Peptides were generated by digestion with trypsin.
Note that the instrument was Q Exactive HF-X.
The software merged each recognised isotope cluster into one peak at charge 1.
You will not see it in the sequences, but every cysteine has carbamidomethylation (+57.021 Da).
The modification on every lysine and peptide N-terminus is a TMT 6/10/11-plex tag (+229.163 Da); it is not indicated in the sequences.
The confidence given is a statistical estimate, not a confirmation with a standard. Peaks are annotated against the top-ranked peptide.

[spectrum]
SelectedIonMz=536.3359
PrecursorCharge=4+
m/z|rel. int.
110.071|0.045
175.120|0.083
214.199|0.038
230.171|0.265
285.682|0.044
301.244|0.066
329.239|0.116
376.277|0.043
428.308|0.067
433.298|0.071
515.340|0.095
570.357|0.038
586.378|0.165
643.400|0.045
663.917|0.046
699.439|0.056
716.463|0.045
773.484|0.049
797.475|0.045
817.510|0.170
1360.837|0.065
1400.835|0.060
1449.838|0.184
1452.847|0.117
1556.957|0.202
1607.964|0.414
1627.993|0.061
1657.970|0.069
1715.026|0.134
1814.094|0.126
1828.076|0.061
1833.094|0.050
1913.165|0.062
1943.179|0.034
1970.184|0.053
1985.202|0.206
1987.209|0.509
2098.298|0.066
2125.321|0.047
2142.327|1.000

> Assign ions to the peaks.
175.120  y1
716.463  y4
817.510  y5
1360.837  y8
1556.957  y10
1627.993  y11
1715.026  y12
1814.094  y13
329.239  b1
428.308  b2
515.340  b3
586.378  b4
699.439  y4-NH3
643.400  y7-H2O++
797.475  b12-NH3++
301.244  a1
2142.327  p
230.171  cleaved tag

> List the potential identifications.
VVSAPVGKETPSKR - 0.99

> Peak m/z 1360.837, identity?
m/z 1360.837 is due to y8, that is, the last 8 residues (GKETPSKR), charge 1+.